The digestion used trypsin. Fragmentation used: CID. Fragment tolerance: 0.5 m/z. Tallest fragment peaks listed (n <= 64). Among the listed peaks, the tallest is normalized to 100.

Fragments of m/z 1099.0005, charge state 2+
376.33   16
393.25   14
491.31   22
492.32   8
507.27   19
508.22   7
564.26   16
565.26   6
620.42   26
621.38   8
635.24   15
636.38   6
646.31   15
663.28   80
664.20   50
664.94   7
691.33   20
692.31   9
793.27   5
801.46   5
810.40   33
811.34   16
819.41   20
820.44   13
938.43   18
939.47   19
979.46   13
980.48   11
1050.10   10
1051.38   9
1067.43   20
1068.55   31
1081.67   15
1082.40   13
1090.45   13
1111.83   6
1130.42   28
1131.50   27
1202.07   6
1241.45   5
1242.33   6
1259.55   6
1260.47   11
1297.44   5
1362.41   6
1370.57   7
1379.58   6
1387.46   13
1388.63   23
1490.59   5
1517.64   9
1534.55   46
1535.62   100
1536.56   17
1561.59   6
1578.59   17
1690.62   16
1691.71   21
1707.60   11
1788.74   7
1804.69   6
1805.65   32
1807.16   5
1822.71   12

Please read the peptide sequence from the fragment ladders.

Neutral mass 2195.986 Da (precursor m/z 1099.0005, 2+).

y series from the C-terminal end, starting value H2O + H+ (19.018):
y1 376.33: +357.31 = K(+229.16)
y2 491.31: +114.98 = D
y3 620.42: +129.11 = E
y4 691.33: +70.91 = A
y5 819.41: +128.08 = Q
y6 979.46: +160.05 = C(+57.02)
y(n) 1130.42: +150.96 = an unassigned stretch
y(n) 1259.55: +129.13 = E
y(n) 1387.46: +127.91 = Q
y(n) 1534.55: +147.09 = F
y(n) 1690.62: +156.07 = possibly R, or G + V (order not shown)
MH+ - last y ion: 506.37 = possibly N + Y, after taking off the terminal +229.16 (order not shown)

b-ion ladder, read starting at the N-terminus, from a single proton (1.007):
b1 393.25: +392.24 = Y with the terminal +229.16
b2 507.27: +114.02 = N
b3 564.26: +56.99 = G
b4 663.28: +99.02 = V
b5 810.40: +147.12 = F
b6 938.43: +128.03 = Q
b7 1067.43: +129.00 = E

Result: (+229.16)-YNGVFQE[150.96 Da]C(+57.02)QAEDK(+229.16), incomplete where a mass is shown.

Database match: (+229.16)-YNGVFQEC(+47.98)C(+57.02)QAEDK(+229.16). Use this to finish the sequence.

C(+47.98) weighs 150.994, for the gap of 150.96.
Its calculated mass is 2195.987 Da, and the precursor gives 2195.986.

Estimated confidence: 0.90
Fragment ions: b4 (663.28), y10 (1534.55), b5 (810.40), y7 (1130.42), y3 (620.42), y2 (491.31), y4 (691.33), b7 (1067.43), y5 (819.41), b2 (507.27), b6 (938.43), b3 (564.26), y1 (376.33), b5 M+1 (811.34), y12 (1690.62), a4 (635.24), b4-NH3 (646.31), b1 (393.25), y6 (979.46), y9 (1387.46), y5 M+1 (820.44), y4 M+1 (692.31), y10-NH3 (1517.64), y2 M+1 (492.32), y3 M+1 (621.38), y9-NH3 (1370.57), b2 M+1 (508.22), y8 (1259.55), b3 M+1 (565.26), y8-NH3 (1242.33), y5-H2O (801.46), b5-NH3 (793.27), y8-H2O (1241.45)